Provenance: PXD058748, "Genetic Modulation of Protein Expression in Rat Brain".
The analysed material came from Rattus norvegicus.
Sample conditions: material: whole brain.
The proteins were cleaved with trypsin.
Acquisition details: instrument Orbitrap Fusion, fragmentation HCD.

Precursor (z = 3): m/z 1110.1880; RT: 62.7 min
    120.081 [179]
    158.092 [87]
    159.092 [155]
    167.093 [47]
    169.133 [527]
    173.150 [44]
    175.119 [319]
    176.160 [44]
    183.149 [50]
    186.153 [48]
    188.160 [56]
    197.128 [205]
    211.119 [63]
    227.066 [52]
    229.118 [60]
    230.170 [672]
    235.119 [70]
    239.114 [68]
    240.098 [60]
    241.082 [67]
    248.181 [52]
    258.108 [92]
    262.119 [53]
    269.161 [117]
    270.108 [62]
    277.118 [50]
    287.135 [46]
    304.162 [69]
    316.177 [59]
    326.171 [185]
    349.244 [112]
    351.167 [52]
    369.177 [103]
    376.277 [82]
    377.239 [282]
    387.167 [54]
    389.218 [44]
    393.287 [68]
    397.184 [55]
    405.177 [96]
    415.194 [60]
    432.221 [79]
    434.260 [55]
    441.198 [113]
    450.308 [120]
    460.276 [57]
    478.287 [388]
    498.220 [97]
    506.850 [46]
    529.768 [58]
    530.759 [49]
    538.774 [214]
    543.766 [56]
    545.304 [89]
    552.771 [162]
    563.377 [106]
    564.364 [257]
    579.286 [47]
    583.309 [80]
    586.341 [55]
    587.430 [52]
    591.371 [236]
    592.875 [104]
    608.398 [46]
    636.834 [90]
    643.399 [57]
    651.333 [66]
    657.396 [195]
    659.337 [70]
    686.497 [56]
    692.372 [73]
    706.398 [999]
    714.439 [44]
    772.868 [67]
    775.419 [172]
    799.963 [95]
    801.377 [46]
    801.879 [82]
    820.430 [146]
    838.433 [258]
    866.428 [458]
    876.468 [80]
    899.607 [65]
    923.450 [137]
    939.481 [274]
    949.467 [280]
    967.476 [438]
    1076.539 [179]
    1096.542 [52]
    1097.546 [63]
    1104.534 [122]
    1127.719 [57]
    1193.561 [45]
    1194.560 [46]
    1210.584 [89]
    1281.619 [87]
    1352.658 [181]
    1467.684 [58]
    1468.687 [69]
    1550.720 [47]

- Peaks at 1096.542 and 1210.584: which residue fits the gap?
  A gap of 114.042 fits asparagine (N), residue mass 114.043.

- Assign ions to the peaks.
  175.119 y1, 304.162 y2, 432.221 y3, 545.304 y4, 692.372 y5, 820.430 y6, 949.467 y7, 1096.542 y8, 1210.584 y9, 1281.619 y10, 1352.658 y11, 1467.684 y12, 377.239 b1, 478.287 b2, 591.371 b3, 706.398 b4, 866.428 b5, 967.476 b6, 1104.534 b7, 552.771 b7++, 772.868 b11++, 801.377 b12++, 158.092 y1-NH3, 287.135 y2-NH3, 415.194 y3-NH3, 1193.561 y9-NH3, 1550.720 y13-CH4SO, 460.276 b2-H2O, 543.766 b7-H2O++, 349.244 a1, 563.377 a3, 838.433 a5, 939.481 a6, 1076.539 a7, 169.133 PV-CO internal, 197.128 PV internal, 211.119 TH-CO internal, 229.118 LD internal, 235.119 HP internal, 239.114 TH internal, 240.098 EQ-H2O internal, 258.108 EQ internal, 262.119 NF internal, 277.118 FE internal, 326.171 PVE internal, 387.167 FEQ-H2O internal, 389.218 QFL internal, 405.177 FEQ internal, 441.198 PVED internal, 498.220 PVEDG internal, 120.081 Imm-F, 230.170 cleaved tag, 801.879 b12++ isotope, 1097.546 y8 isotope, 1194.560 y9-NH3 isotope, 1468.687 y12 isotope

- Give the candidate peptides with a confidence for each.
  (tmt)-FTLDC(cam)THPVEDGIM(ox)DAANFEQFLQER (very high)

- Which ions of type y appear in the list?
  y1, y2, y3, y4, y5, y6, y7, y8, y9, y10, y11 and y12.

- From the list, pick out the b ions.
  b1, b2, b3, b4, b5, b6, b7, b11 and b12.

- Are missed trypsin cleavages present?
  No site was missed.